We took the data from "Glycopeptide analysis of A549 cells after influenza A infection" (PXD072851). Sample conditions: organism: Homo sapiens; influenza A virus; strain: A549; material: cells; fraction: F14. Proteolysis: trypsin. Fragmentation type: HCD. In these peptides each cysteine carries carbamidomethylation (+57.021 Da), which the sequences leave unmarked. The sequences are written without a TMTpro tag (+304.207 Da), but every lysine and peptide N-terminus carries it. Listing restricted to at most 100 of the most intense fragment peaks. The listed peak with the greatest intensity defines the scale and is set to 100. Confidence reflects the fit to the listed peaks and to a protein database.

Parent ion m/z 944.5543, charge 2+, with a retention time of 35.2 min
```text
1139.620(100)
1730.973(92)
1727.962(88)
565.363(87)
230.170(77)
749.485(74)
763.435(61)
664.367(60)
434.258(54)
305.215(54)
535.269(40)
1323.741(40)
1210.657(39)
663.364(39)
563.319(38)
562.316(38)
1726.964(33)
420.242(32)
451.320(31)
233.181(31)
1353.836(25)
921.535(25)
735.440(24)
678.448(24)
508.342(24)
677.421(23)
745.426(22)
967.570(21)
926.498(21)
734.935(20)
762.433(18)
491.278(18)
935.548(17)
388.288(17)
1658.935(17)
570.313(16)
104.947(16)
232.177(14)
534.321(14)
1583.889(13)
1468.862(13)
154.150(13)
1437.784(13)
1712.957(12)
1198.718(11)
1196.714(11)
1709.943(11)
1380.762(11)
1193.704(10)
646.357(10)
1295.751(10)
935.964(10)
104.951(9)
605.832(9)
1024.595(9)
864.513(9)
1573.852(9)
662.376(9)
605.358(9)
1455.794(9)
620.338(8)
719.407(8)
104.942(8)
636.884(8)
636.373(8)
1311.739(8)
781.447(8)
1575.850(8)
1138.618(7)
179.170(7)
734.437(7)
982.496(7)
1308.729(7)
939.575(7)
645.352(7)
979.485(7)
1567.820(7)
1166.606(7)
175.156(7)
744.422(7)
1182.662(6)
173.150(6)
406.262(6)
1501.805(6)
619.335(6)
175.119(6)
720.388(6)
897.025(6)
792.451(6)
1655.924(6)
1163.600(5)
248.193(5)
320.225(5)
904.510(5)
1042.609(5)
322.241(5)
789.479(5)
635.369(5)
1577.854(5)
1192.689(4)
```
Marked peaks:
y1+ +K: 451.320
y2+ +G: 508.342
y3+ +G: 565.363
y4+ +I: 678.448
y5+ +A: 749.485
y6+ +N(+0.98): 864.513
y7+ +G: 921.535
y8+ +K: 1353.836
y8++: 677.421
y9+ +D: 1468.862
y9++: 734.935
b1+ +D: 420.242
b2+ +D: 535.269
b3+ +K: 967.570
b4+ +G: 1024.595
b5+ +N(+0.98): 1139.620
b5++: 570.313
b6+ +A: 1210.657
b6++: 605.832
b7+ +I: 1323.741
b7++: 662.376
b8+ +G: 1380.762
b9+ +G: 1437.784
y7-NH3+: 904.510
a3+: 939.575
a6+: 1182.662
a7+: 1295.751
parent-H2O++: 935.548
internal DKG: 605.358
internal DKGN(+0.98): 720.388
whole tag: 305.215
y9++ isotope: 735.440
Ranked matches:
  DDKGN(+0.98)AIGGK [almost certain, 99%]
Calculated mass: 1887.0883 Da; Error: +3.0 ppm; Backbone bonds with an ion: 9 of 9; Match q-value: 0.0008; Protein: Aldo-keto reductase family 1 member B10 (AKR1B10, O60218); Location: 126-135; Taxon: Homo sapiens; Measured neutral mass: 1887.094 Da